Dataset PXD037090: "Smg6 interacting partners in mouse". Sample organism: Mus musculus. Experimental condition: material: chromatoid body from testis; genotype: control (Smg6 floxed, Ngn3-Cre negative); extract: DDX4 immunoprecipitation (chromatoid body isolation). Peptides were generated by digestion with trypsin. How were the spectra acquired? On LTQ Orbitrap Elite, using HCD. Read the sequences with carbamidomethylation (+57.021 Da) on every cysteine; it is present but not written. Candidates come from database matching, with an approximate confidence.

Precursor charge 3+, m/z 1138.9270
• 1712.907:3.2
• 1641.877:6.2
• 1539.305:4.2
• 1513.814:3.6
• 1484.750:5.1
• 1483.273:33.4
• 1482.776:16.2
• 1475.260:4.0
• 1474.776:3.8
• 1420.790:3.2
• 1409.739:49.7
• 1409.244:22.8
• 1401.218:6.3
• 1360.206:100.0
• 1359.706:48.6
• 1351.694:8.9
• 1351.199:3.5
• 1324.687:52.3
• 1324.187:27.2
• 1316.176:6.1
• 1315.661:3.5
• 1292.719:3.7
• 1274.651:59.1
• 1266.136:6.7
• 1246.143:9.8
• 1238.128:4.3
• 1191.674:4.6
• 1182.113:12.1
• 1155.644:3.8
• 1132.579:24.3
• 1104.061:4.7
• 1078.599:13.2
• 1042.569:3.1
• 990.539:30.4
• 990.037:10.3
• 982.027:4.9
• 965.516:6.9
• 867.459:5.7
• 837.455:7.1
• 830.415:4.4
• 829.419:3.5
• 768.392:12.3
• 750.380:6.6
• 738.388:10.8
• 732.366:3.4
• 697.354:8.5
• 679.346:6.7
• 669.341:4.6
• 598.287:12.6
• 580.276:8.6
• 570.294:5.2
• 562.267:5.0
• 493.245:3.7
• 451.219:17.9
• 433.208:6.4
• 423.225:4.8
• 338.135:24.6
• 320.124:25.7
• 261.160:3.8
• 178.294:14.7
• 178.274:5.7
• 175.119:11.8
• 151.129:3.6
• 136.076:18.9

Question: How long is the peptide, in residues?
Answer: 31 residues in total.

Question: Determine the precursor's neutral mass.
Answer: It comes to 3413.759 Da, via (m/z − 1.00728) × 3.

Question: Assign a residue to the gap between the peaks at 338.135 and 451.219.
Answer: The spacing of 113.084 matches leucine or isoleucine (L/I), whose residue mass is 113.084.

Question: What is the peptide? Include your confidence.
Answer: SSYLFVAVGQVGGACRDVQQTILQVGQYSKR
ID confidence: 99%

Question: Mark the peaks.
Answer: 136.08 is imm Y | 175.12 is y1+ | 261.16 is int LF | 320.12 is b3-H2O+ | 338.14 is b3+ | 423.23 is a4+ | 433.21 is b4-H2O+ | 451.22 is b4+ | 570.29 is a5+ | 580.28 is b5-H2O+ | 598.29 is b5+ | 679.35 is b6-H2O+ | 697.35 is b6+ | 738.39 is y6+ | 750.38 is b7-H2O+ | 768.39 is b7+ | 837.46 is y7+ | 867.46 is b8+ | 965.52 is y8+ | 1078.60 is y9+ | 1104.06 is y19++ | 1132.58 is y20++ | 1182.11 is y21++ | 1191.67 is y10+ | 1246.14 is y22++ | 1266.14 is y23-NH3++ | 1274.65 is y23++ | 1292.72 is y11+ | 1324.19 is y24++ | 1324.69 is y24++ isotope | 1351.20 is y25-NH3++ | 1351.69 is y25-NH3++ isotope | 1359.71 is y25++ | 1360.21 is y25++ isotope | 1409.24 is y26++ | 1409.74 is y26++ isotope | 1420.79 is y12+ | 1482.78 is y27++ | 1483.27 is y27++ isotope | 1539.31 is y28++